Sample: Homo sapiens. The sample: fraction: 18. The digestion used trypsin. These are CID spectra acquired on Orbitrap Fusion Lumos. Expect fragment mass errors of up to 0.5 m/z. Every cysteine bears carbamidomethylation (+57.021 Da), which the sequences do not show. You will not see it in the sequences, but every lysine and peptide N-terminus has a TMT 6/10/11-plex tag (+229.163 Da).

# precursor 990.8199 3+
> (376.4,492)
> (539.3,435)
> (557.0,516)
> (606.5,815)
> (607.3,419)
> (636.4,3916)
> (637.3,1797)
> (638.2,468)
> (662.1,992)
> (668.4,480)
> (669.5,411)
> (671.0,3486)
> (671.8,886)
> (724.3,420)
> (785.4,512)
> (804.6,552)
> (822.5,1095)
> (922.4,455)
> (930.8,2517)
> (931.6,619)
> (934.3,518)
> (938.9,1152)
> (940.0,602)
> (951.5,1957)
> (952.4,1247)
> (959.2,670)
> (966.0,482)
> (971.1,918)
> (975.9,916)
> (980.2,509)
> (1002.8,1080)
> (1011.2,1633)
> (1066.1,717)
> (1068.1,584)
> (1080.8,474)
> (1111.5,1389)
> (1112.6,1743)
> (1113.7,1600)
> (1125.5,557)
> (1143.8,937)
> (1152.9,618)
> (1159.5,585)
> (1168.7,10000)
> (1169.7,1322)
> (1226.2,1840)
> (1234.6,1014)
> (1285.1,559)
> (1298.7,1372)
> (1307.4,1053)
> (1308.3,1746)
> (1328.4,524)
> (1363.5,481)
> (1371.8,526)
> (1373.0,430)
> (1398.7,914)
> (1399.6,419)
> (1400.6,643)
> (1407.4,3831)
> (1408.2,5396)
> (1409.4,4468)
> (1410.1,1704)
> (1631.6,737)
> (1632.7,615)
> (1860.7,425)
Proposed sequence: QYDSVECPFCDEVSKYEK
Conf.: 0.99
Could also be: none in contention
Mods: only the fixed ones; Error: -0.6 ppm; Source protein: Cyclin-dependent kinase 9 (CDK9, P50750); Position in protein: 4-21; Organism: Homo sapiens; Order not fixed by the main ion series: Y2-D3, S4-V5, P8-F9, C10-D11, S14-K15, Y16-E17
Peak labels: {"y(1)": 376.4, "y(9)^3": 539.3, "y(5)^2": 557.0, "y(6)^2": 606.5, "b(3)": 636.4, "b(3) M+1": 637.3, "y(3)": 668.4, "y(7)^2": 671.0, "b(5)-18": 804.6, "b(5)": 822.5, "y(11)^2": 930.8, "b(6)": 951.5, "b(6) M+1": 952.4, "y(13)-18^2": 1066.1, "b(7)": 1111.5, "y(5)": 1112.6, "y(17)^2": 1307.4}